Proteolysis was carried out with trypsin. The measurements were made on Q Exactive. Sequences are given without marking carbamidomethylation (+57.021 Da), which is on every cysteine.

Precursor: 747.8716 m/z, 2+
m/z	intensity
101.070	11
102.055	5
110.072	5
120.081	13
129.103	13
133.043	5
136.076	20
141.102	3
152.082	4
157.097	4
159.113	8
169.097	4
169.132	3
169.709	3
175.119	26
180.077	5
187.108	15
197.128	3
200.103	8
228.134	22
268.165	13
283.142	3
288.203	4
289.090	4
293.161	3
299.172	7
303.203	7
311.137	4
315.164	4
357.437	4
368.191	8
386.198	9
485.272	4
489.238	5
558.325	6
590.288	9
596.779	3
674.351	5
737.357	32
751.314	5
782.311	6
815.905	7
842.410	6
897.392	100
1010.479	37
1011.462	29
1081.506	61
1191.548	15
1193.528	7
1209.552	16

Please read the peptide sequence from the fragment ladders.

For the precursor at m/z 747.8716 in charge state 2+, the neutral mass is 1493.729 Da.

y-ion series, C-terminus onward, starting at 19.018 (water plus a proton):
y1 175.119: +156.101 = R
y ion 489.238: +314.119 = possibly Q + W (order not shown)
y ion 590.288: +101.050 = T
y ion 737.357: +147.069 = F
y ion 897.392: +160.035 = C(+57.02)
y ion 1010.479: +113.087 = L/I
y ion 1081.506: +71.027 = A
y ion 1209.552: +128.046 = Q
MH+ exceeds the last y ion by 285.18, corresponding to a stretch of undetermined residues

Take a proton (1.007) as the start and read the b series from the N-terminus:
b2 187.108: +186.101 = possibly S + V (order not shown)
b ion 485.272: +298.164 = a stretch of undetermined residues

Joining the ladders at b 187.108 and y 1209.552: 99.08 = V

What the steps support is [gap 186.101]VQALCFT[gap 314.119]R; they leave the rest open. Read L as L or I.

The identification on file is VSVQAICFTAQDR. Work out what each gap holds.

186.101: VS, 186.100 by calculation
314.119: AQD, 314.123 by calculation
Its calculated mass is 1493.730 Da, and the precursor gives 1493.729.

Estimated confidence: 99%
Peak labels:
175.119	y1
489.238	y4
590.288	y5
737.357	y6
897.392	y7
1010.479	y8
1081.506	y9
1209.552	y10
187.108	b2
485.272	b5
1191.548	y10-H2O
596.779	y10-NH3²⁺
169.097	b2-H2O
268.165	b3-H2O
159.113	a2
200.103	internal QA
228.134	internal VQ
299.172	internal VQA
315.164	internal SVQ
101.070	imm Q
120.081	imm F
133.043	imm C(cam)